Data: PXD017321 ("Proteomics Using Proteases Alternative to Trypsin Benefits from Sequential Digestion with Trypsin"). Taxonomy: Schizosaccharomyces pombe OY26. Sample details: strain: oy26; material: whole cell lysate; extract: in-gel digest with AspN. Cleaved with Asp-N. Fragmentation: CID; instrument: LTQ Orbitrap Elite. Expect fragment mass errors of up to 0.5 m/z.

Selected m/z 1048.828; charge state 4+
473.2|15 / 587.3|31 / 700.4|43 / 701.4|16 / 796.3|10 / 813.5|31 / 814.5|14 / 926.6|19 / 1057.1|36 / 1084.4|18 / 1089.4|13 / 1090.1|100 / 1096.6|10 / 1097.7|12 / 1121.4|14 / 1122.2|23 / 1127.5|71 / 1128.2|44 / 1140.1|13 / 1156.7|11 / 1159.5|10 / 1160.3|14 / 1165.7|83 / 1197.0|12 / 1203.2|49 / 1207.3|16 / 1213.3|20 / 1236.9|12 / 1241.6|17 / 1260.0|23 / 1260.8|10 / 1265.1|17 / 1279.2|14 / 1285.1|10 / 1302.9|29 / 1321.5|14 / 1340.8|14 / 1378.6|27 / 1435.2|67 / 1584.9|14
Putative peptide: DLLGSAGYSPAYGARPLNRVIQNQVLNPMAVLILNGQLR
How sure: very likely
Formula: C186H307N55O53S | Monoisotopic mass: 4191.2739 Da | Share of listed intensity explained: 33% | Bond coverage: 7 of 38 | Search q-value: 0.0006 | Neutral mass: 4191.283 Da
Peaks accounted for: 473.2 y4, 587.3 y5, 700.4 y6, 701.4 y6 iso1, 813.5 y7, 814.5 y7 iso1, 926.6 y8, 1096.6 y10, 1127.5 b32^3+, 1321.5 b25^2+, 1435.2 y25^2+ or b27^2+